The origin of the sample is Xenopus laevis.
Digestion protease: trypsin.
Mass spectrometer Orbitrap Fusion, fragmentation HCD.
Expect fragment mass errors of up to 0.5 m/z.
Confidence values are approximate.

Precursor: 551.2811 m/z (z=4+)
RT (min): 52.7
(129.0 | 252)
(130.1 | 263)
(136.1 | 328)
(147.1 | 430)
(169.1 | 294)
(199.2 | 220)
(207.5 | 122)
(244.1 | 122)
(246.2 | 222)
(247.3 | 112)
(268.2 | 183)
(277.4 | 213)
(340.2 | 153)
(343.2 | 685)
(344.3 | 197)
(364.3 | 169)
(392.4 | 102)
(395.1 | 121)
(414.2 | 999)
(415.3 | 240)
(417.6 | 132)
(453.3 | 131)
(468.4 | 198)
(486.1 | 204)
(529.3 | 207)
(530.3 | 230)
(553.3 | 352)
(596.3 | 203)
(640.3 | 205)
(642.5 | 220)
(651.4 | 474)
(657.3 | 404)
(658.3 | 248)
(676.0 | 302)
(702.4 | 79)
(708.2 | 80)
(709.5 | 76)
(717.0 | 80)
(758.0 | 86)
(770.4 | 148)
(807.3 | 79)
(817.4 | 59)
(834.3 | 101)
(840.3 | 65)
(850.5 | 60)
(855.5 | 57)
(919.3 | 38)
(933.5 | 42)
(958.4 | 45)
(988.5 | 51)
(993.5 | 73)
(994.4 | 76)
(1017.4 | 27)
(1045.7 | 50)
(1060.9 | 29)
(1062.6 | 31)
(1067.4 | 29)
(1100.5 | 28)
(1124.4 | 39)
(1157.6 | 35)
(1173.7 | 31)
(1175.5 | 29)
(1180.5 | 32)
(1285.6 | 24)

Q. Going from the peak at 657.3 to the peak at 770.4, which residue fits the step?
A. Observed difference: 113.1. Matching residue: leucine or isoleucine (L/I). Residue mass: 113.1.

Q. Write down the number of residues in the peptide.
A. The peptide has 18 residues.

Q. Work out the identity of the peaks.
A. y1 (147.1); y2 (246.2); y4 (414.2); y4 2+ (207.5); y5 (529.3); y6 (657.3); y7 (770.4); y10 (1157.6); b3 (340.2); b4 (453.3); b8 (1045.7); b9 (1173.7); b10 2+ (651.4); b11 2+ (717.0); y1-H2O (129.0); y1-NH3 (130.1); y6-NH3 (640.3); b10-H2O 2+ (642.5); immonium Y (136.1); y4 iso1 (415.3)

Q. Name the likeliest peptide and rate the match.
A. TTHIDKWYQQMLQDPAVK (0.99)

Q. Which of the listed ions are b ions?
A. b3, b4, b8, b9, b10 and b11.

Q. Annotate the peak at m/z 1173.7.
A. m/z 1173.7: b9, the first 9 residues (TTHIDKWYQ), charge 1+.